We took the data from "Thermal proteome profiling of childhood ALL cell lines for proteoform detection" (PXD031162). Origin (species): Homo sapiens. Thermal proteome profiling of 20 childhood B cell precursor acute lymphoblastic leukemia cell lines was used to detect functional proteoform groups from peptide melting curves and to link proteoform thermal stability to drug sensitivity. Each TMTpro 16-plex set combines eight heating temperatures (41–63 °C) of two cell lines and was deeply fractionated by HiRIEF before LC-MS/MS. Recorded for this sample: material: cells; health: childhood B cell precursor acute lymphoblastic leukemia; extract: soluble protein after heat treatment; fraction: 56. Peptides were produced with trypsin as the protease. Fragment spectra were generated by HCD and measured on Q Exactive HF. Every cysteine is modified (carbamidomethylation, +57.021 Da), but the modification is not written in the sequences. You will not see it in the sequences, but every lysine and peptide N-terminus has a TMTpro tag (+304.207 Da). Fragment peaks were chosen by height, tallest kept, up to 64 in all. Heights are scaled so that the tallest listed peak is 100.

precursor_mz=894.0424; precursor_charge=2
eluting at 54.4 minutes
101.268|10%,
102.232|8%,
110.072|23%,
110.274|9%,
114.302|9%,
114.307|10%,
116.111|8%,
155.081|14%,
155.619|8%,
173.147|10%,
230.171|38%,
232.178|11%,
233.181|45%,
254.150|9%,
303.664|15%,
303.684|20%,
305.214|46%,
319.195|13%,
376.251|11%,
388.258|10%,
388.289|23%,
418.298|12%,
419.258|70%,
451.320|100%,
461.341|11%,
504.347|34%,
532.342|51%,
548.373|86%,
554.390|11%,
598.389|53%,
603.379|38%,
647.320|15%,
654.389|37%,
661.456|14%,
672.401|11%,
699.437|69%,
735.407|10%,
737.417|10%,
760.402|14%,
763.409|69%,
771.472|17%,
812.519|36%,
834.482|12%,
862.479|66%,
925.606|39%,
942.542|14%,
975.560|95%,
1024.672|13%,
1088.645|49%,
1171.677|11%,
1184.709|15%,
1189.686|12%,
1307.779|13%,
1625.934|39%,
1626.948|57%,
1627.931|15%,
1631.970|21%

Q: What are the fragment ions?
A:
451.320,y1
598.389,y2
699.437,y3
812.519,y4
925.606,y5
1024.672,y6
1184.709,y7
419.258,b1
532.342,b2
603.379,b3
763.409,b4
862.479,b5
975.560,b6
1088.645,b7
1189.686,b8
1171.677,b8-H2O
504.347,a2
834.482,a5
305.214,whole tag

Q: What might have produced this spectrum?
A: NIACVILTFK (prob. 99%)

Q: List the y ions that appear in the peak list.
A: y1, y2, y3, y4, y5, y6 and y7.

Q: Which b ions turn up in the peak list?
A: b1, b2, b3, b4, b5, b6, b7 and b8.